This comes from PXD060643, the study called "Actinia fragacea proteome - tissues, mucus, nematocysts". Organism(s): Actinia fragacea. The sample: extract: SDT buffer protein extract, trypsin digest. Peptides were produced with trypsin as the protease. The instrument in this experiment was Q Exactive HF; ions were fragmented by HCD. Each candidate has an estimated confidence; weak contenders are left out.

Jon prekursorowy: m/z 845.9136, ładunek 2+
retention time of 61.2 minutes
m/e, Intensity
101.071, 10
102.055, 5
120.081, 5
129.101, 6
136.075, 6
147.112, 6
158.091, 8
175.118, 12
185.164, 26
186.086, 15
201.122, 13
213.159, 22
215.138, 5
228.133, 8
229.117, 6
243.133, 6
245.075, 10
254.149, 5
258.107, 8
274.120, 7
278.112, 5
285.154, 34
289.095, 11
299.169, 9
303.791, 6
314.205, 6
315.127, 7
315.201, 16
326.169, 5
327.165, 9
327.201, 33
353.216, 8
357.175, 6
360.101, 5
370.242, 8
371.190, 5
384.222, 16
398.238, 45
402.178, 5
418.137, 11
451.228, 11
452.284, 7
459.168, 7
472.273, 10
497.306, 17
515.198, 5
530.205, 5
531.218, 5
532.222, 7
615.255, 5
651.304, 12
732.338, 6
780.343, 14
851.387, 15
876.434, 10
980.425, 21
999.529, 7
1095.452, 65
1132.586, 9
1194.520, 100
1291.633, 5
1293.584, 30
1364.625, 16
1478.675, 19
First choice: VINAVVDEAEAEFER [high, 99%]
Mods: none | Formula: C73H115N19O27 | Bond coverage: 11 of 14 | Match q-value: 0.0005 | Protein match: NADH dehydrogenase [ubiquinone] 1 beta subcomplex subunit 9 (LOC116296596, A0A6P8HYX0) | Location: 62-76 | Neutral mass: 1689.813 Da
Peak assignments:
y1 +R	175.12
y3 +FE	451.23
y5 +AE	651.30
y6 +E	780.34
y7 +A	851.39
y8 +E	980.43
y9 +D	1095.45
y10 +V	1194.52
y11 +V	1293.58
y12 +A	1364.63
y13 +N	1478.68
b2 +VI	213.16
b3 +N	327.20
b4 +A	398.24
b5 +V	497.31
y1-NH3	158.09
a2	185.16
a4	370.24
internal NA	186.09
internal IN	228.13
internal DE	245.08
internal NAV	285.15
internal INA	299.17
internal NAVV	384.22
Imm-E	102.06
Imm-F	120.08